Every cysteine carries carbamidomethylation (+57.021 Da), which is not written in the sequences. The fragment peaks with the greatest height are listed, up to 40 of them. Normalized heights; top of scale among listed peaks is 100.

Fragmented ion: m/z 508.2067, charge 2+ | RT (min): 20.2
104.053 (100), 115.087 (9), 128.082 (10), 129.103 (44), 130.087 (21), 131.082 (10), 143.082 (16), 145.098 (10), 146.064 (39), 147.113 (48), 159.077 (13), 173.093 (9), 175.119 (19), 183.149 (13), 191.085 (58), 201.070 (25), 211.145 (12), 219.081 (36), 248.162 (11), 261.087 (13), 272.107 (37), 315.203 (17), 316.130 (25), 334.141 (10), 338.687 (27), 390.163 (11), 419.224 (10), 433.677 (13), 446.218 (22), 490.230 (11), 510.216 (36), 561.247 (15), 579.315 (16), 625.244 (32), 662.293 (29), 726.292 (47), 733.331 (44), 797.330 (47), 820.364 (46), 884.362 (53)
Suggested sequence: MSATDGMM[+15.9949]R [0.45] or MSATDGM[+15.9949]MR [0.40]
The fragments leave the site open.
Protein: ATP synthase subunit beta, chloroplastic (atpB, P06284)
Position in protein: 77-85
Taxon: Marchantia polymorpha
Neutral mass: 1014.399 Da
Ions assigned (first sequence): 104.053 (Imm-M); 191.085 (a2); 884.362 (y8); 726.292 (y6); 797.330 (y7); 820.364 (y8-64); 733.331 (y7-64); 272.107 (b3-18); 510.216 (y4); 219.081 (b2); 625.244 (y5); 662.293 (y6-64); 201.070 (b2-18); 446.218 (y4-64); 175.119 (y1); 561.247 (y5-64); 159.077 (int. SA); 433.677 (y8-18(2+)); 390.163 (y7-18(2+)); 131.082 (int. SA-28); 145.098 (int. AT-28); 173.093 (int. AT)

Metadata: Sample organism: Marchantia polymorpha. The sample: run type: fraction series; material: thallus with rhizoids; pooled conditions: Tak-1, Tak-2, Mpfer-1, Mpmri-1; extract: strong cation exchange fractionation; fraction: SCX fraction 5. For digestion, trypsin was used. Spectra were acquired by HCD fragmentation; the instrument was Q Exactive Plus.